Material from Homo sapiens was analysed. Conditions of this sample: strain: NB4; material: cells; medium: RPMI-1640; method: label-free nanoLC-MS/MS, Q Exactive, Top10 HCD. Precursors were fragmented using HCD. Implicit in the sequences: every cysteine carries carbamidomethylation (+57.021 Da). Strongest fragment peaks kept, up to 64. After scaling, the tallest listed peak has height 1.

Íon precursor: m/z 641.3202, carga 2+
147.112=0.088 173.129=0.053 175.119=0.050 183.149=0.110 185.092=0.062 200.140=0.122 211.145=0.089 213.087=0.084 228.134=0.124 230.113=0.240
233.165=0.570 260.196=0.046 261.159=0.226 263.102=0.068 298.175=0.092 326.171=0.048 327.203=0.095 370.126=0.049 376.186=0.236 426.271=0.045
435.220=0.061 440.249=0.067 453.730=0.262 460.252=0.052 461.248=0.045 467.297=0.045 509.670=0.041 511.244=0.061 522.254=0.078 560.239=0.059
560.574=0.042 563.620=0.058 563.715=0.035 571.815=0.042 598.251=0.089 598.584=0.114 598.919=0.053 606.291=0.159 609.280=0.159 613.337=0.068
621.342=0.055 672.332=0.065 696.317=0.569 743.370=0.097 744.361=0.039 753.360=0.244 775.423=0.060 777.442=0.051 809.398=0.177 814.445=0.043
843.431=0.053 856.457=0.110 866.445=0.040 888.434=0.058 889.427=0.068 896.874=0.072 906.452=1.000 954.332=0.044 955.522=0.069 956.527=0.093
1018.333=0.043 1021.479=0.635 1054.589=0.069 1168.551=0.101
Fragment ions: 147.112 is y1 +K, 435.220 is y4 +SSN, 522.254 is y5 +S, 609.280 is y6 +S, 696.317 is y7 +S, 809.398 is y8 +L, 906.452 is y9 +P, 453.730 is y9++, 511.244 is y10++ +D, 1168.551 is y11 +F, 261.159 is b2 +LF, 376.186 is b3 +D, 1021.479 is b10, 888.434 is y9-H2O, 889.427 is y9-NH3, 233.165 is a2, 183.149 is PL-CO internal, 185.092 is DP-CO internal, 211.145 is PL internal, 213.087 is DP internal, 263.102 is FD internal, 298.175 is PLS internal, 326.171 is DPL internal
Top candidate: LFDPLSSSSSNK - 0.99
PTMs: none
Explained intensity: 62%
Cleavages seen: 10 of 11
Source protein: Aminopeptidase N (ANPEP, P15144)
Position in protein: 368-379
Order not shown by the fragments: none